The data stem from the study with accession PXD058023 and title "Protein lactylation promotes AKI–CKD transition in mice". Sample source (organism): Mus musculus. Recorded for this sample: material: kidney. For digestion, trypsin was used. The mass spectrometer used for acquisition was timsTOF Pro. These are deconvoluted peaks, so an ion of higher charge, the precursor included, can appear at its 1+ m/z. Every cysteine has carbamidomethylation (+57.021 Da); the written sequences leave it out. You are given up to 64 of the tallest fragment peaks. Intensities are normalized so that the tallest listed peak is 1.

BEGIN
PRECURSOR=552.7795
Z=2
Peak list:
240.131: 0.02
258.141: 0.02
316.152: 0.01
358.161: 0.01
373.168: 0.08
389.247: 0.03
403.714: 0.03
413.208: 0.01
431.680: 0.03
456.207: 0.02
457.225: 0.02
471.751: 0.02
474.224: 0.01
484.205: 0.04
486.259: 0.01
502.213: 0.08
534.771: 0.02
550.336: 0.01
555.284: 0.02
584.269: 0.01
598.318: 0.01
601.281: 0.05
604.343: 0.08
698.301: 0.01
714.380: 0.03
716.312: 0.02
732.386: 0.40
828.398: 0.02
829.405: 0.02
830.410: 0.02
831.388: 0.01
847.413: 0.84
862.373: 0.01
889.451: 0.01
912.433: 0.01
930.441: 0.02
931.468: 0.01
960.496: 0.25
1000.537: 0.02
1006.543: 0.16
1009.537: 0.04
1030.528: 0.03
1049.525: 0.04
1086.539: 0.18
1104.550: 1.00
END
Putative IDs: {"GSIDEVDK[hydroxyisobutyryl]R": 0.90}
Elemental formula: C45H77N13O19
Error: -1.3 ppm
Cleavages seen: 7 of 8
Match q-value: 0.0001
From protein: 26S proteasome non-ATPase regulatory subunit 13 (Psmd13, Q9WVJ2)
Precursor neutral mass: 1103.544 Da
Order not shown by the fragments: G1-S2
Peaks accounted for: 240.131 (b_3-H2O), 258.141 (b_3), 316.152 (int(SID)), 358.161 (int(IDE)), 373.168 (b_4), 389.247 (y_2), 457.225 (int(IDEV)), 471.751 (y_7-H2O++), 484.205 (b_5-H2O), 486.259 (y_3-H2O), 502.213 (b_5), 601.281 (b_6), 698.301 (b_7-H2O), 714.380 (y_5-H2O), 716.312 (b_7), 732.386 (y_5), 829.405 (y_6-H2O), 830.410 (y_6-H2O iso1), 847.413 (y_6), 912.433 (b_8-H2O), 930.441 (b_8), 960.496 (y_7), 1104.550 (precursor)